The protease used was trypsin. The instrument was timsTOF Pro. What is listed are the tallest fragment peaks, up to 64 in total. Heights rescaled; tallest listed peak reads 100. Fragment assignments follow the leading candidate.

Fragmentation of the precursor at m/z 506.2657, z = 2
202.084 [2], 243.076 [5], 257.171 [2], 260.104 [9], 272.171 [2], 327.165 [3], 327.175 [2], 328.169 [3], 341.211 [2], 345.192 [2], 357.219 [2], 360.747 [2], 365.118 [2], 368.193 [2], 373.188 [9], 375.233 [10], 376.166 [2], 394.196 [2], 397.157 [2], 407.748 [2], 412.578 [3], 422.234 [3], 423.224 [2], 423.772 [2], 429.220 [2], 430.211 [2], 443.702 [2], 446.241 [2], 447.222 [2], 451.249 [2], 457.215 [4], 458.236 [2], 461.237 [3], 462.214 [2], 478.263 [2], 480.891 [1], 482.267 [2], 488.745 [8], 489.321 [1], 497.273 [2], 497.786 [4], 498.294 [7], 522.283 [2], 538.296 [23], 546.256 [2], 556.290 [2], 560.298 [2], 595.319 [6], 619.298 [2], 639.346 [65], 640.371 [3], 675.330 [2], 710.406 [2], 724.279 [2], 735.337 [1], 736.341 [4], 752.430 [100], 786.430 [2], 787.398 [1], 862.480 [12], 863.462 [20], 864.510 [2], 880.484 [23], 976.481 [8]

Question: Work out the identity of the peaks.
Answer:
m/z 375.233: y3 +TVR
m/z 538.296: y4 +Y
m/z 639.346: y5 +T
m/z 752.430: y6 +L
m/z 880.484: y7 +Q
m/z 260.104: b2 +MQ
m/z 373.188: b3 +L
m/z 357.219: y3-H2O
m/z 862.480: y7-H2O
m/z 863.462: y7-NH3
m/z 243.076: b2-NH3
m/z 457.215: b4-NH3
m/z 345.192: a3

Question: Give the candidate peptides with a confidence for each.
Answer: MQLTYTVR, probability 0.99